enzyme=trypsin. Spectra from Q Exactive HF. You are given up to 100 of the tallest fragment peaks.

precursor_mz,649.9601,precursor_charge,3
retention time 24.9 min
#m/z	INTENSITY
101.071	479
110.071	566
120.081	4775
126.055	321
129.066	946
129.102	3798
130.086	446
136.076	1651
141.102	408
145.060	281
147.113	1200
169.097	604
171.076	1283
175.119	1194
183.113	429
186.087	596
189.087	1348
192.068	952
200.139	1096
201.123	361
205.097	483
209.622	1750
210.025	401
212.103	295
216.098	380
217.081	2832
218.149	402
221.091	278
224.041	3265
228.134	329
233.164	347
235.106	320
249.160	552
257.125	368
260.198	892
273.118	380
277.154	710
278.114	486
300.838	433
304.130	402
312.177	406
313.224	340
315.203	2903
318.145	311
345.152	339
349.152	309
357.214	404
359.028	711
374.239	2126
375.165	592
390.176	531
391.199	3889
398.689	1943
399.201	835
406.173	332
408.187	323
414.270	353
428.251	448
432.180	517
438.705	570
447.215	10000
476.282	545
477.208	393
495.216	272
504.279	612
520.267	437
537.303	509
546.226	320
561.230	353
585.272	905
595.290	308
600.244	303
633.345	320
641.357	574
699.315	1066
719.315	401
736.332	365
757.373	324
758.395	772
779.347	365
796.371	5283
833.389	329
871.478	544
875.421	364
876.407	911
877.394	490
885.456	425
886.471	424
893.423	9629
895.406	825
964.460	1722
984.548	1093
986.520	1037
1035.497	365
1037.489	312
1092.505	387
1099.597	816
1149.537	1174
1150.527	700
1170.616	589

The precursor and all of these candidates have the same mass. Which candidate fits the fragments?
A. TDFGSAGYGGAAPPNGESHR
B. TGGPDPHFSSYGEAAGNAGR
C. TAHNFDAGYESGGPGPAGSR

Selected: A, TDFGSAGYGGAAPPNGESHR. Tally of matched b and y ions: 12 for A, 3 for B and 1 for C.

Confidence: very high, 99%
Peak labels: 101.071: int. AG-CO; 110.071: Imm-H; 120.081: Imm-F; 129.066: int. AG; 136.076: Imm-Y; 141.102: int. AP-CO; 145.060: int. GS; 169.097: int. AP; 175.119: y(1); 186.087: int. GGA; 189.087: a(2); 205.097: int. FG; 212.103: int. PN; 216.098: int. GSA; 217.081: b(2); 221.091: int. GY; 257.125: int. GGAA; 273.118: int. GSAG; 278.114: int. GYG; 312.177: y(2); 349.152: int. AGYG; 390.176: y(7)-NH3 2+; 398.689: y(7) 2+; 438.705: y(8)-NH3 2+; 447.215: y(8) 2+; 495.216: int. PPNGE; 561.230: b(6)-H2O; 585.272: y(5); 699.315: y(6); 779.347: y(7)-NH3; 796.371: y(7); 893.423: y(8); 964.460: y(9); 1035.497: y(10); 1149.537: y(12)